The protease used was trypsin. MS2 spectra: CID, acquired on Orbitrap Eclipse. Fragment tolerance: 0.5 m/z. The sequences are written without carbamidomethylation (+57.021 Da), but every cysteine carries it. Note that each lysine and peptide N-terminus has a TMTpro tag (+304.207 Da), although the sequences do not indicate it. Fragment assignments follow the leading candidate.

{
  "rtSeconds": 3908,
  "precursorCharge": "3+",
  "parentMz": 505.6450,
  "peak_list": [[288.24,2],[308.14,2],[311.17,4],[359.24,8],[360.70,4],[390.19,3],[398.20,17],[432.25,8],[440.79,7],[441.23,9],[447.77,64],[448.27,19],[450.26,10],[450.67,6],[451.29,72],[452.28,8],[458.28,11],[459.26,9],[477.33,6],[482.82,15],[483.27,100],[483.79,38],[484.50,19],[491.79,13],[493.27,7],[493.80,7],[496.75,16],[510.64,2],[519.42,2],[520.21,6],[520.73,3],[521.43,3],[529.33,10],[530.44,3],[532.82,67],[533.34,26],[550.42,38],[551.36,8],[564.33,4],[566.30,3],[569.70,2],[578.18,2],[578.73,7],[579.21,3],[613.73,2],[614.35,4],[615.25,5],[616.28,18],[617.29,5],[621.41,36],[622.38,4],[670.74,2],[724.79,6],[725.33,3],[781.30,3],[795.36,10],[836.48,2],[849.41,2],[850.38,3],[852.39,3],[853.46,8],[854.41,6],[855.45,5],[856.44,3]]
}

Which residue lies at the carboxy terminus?
K, lysine.

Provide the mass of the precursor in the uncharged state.
1513.913 Da. Working: subtract the proton mass 1.00728 from the m/z, then multiply by 3.

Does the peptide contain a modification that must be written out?
No, none.

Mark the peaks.
451.29: y1
550.42: y2
621.41: y3
795.36: b5
398.20: b5^2+
447.77: b6^2+
483.27: b7^2+
532.82: b8^2+
452.28: y1 13C
551.36: y2 13C
622.38: y3 13C

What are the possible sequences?
GTFNAVAVK - very strong

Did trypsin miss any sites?
No site was missed.

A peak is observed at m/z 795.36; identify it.
m/z 795.36 corresponds to b5, i.e. the first 5 residues (GTFNA), charge 1+.

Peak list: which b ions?
b5, b6, b7 and b8.

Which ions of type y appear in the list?
y1, y2 and y3.